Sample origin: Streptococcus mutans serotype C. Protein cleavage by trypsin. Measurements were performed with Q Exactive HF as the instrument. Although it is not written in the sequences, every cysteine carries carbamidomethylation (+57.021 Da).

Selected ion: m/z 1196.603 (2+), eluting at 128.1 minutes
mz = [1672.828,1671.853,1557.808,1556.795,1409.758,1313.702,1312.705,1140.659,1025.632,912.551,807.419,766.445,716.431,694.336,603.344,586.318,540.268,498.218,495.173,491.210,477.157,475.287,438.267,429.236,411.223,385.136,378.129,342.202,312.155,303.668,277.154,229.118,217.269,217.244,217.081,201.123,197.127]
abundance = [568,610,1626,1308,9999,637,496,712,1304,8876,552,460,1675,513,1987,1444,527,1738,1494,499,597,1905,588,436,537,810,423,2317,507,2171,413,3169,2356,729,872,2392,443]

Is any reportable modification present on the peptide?
No, none to report.

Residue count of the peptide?
Residues: 22.

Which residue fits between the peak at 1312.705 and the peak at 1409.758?
Delta = 97.053; match: proline (P) (residue mass 97.053).

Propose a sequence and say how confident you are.
#1 DLLSEYDFPGDDIPVIQGSALK - high, 99%

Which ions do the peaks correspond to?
{"197.127": "int PV", "201.123": "a2", "217.081": "int SE", "229.118": "b2", "342.202": "b3", "385.136": "int PGDD", "411.223": "b4-18", "429.236": "b4", "438.267": "int PVIQ", "475.287": "y5", "495.173": "int SEYD", "498.218": "int PGDDI", "540.268": "b5-18", "586.318": "y6-17", "603.344": "y6", "716.431": "y7", "912.551": "y9", "1025.632": "y10", "1140.659": "y11", "1312.705": "y13", "1313.702": "y13 13C", "1409.758": "y14", "1671.853": "y16"}

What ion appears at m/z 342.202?
m/z 342.202 is b3: the first 3 residues (DLL), charge 1+.